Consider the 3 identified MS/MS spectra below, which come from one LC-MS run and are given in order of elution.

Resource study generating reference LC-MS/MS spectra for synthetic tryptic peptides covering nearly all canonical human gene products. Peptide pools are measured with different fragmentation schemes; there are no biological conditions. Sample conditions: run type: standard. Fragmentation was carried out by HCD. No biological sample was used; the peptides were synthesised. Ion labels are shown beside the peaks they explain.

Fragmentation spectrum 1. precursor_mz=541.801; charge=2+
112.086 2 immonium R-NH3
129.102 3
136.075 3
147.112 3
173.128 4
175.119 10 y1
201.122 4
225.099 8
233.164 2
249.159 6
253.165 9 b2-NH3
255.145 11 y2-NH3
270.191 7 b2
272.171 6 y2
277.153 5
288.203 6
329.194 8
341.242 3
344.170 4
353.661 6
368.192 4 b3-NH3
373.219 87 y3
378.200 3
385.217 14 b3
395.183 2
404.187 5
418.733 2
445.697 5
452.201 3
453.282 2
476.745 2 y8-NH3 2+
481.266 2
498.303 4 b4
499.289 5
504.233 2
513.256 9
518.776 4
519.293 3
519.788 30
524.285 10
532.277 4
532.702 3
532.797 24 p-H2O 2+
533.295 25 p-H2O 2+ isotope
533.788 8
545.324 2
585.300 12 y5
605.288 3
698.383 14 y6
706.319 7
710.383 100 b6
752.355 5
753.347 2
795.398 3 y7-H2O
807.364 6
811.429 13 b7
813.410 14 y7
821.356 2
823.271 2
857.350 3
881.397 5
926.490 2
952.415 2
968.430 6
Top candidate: LRDLPDTPR
Reliability: 0.99
Cleavages seen: 6 of 8; Order not shown by the fragments: L1-R2, P5-D6

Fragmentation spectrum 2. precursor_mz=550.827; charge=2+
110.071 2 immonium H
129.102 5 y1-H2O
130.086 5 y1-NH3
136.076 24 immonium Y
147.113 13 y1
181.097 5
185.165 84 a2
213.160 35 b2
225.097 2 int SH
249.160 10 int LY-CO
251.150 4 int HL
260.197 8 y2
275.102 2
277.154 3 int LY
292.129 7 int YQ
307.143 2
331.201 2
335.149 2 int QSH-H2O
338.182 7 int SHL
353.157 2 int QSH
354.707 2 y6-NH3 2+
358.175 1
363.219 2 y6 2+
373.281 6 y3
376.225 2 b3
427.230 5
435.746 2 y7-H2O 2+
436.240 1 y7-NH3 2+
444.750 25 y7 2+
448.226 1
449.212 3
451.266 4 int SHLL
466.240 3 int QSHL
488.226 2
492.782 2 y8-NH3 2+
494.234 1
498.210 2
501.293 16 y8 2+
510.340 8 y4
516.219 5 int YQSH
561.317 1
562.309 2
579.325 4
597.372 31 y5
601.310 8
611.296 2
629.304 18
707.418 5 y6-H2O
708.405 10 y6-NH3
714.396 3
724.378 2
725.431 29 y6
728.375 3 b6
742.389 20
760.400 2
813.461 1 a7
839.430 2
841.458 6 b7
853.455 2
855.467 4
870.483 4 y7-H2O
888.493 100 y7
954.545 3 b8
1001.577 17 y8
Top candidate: VLYQSHLLK
Reliability: 0.99
Cleavages seen: 8 of 8; Order not shown by the fragments: none

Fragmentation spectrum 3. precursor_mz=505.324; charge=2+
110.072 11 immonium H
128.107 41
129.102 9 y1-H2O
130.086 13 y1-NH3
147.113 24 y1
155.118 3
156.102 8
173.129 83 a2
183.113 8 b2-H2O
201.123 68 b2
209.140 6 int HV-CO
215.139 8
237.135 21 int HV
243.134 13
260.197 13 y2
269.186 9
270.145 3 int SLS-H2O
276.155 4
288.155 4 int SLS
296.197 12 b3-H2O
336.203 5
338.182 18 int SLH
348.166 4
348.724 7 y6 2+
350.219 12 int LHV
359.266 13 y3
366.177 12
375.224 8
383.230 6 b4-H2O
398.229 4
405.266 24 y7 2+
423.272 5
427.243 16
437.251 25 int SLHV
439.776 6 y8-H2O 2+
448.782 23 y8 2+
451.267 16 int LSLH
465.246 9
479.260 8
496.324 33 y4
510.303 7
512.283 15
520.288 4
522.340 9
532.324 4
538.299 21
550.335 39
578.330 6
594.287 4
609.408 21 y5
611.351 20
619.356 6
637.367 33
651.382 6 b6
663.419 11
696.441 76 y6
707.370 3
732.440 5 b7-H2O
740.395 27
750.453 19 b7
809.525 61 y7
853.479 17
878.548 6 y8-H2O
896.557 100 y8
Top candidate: ISLSLHVLK
Reliability: 0.99
Cleavages seen: 8 of 8; Order not shown by the fragments: none